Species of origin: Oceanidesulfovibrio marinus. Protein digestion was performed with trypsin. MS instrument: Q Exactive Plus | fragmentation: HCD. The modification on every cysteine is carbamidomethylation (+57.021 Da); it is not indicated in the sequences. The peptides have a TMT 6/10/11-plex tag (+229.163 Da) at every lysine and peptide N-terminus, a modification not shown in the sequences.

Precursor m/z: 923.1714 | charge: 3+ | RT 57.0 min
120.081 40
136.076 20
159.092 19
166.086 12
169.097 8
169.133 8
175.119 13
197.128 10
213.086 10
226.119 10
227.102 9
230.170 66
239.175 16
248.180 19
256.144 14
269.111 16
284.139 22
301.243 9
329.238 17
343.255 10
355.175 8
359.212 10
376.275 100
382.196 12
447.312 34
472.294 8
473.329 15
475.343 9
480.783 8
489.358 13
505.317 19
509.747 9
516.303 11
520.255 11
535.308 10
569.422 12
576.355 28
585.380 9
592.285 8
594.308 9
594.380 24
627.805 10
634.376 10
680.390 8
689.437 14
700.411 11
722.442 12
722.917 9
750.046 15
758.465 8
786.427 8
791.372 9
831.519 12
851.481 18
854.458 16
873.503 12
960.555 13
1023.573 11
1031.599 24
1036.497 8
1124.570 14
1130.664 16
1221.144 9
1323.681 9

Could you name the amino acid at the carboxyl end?
Lysine (K)

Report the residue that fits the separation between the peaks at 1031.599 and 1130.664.
The observed gap, 99.065, agrees with the residue mass of valine (V), 99.068.

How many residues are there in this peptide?
Residues: 21.

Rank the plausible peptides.
1. ILIFDEAVSNLDGQTAEQFAK 0.99

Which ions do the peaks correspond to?
376.275 [y1], 447.312 [y2], 594.380 [y3], 722.442 [y4], 851.481 [y5], 1023.573 [y7], 1323.681 [y10], 343.255 [b1], 569.422 [b3], 831.519 [b5], 960.555 [b6], 1031.599 [b7], 1130.664 [b8], 120.081 [F immonium], 230.170 [whole tag]

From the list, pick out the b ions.
b1, b3, b5, b6, b7 and b8.

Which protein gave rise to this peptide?
Peptidase domain-containing ABC transporter (E8L03_03285, A0ABX6NBN7), residues 671 to 691 (other genes whose proteins hold it: 1).

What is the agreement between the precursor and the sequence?
Calculation gives m/z 923.1688, hence an error of +2.8 ppm.

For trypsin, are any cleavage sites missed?
It has none.